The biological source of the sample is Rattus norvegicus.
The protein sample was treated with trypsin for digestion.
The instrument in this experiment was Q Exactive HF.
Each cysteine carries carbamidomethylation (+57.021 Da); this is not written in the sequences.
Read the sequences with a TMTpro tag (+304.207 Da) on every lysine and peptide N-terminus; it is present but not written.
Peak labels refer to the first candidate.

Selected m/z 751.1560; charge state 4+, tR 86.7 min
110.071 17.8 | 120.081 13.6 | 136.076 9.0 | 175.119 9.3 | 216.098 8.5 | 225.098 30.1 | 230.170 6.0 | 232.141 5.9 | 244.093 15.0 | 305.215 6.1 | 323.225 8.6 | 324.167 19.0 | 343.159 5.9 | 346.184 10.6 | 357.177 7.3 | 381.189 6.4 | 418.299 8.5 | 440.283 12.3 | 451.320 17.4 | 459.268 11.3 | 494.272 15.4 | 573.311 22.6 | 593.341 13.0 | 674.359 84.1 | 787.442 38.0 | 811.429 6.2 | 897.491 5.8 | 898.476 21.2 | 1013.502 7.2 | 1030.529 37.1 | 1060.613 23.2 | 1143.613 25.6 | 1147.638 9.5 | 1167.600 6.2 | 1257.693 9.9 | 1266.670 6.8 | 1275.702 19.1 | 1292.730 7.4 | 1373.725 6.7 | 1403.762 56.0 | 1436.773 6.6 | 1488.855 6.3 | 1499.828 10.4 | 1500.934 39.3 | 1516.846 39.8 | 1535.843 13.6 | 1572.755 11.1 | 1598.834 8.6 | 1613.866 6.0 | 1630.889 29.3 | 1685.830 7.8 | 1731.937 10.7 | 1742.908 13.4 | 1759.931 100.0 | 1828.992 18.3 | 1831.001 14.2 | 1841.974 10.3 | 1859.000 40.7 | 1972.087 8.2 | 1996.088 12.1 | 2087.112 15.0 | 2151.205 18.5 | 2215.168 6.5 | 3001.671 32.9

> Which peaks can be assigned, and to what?
110.071: imm H, 136.076: imm Y, 175.119: y1, 216.098: int. SQ, 232.141: y2, 244.093: int. NE, 305.215: intact tag, 343.159: int. NEV, 346.184: y3, 357.177: int. INE, 459.268: y4, 573.311: y5, 674.359: y6, 787.442: y7, 897.491: y8-H2O, 898.476: y8-NH3, 1013.502: y9-NH3, 1030.529: y9, 1060.613: b7, 1143.613: y10, 1147.638: b8, 1257.693: b9-H2O, 1275.702: b9, 1403.762: b10, 1488.855: a11, 1499.828: b11-NH3, 1516.846: b11, 1613.866: b12-NH3, 1630.889: b12, 1731.937: a13, 1742.908: b13-NH3, 1759.931: b13, 1831.001: a14, 1841.974: b14-NH3, 1859.000: b14, 1972.087: b15, 2087.112: b16, 2215.168: b17

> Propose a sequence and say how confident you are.
* SHVGLVYSQQINEVLDQLTNLNGR | firm, 99%

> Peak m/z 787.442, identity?
The ion y7 gives the peak at m/z 787.442; it corresponds to the last 7 residues (LTNLNGR), charge 1+.

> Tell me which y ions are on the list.
y1, y2, y3, y4, y5, y6, y7, y9 and y10.

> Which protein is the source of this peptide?
MAP kinase-activating death domain protein (Madd, O08873), residues 1358 to 1381.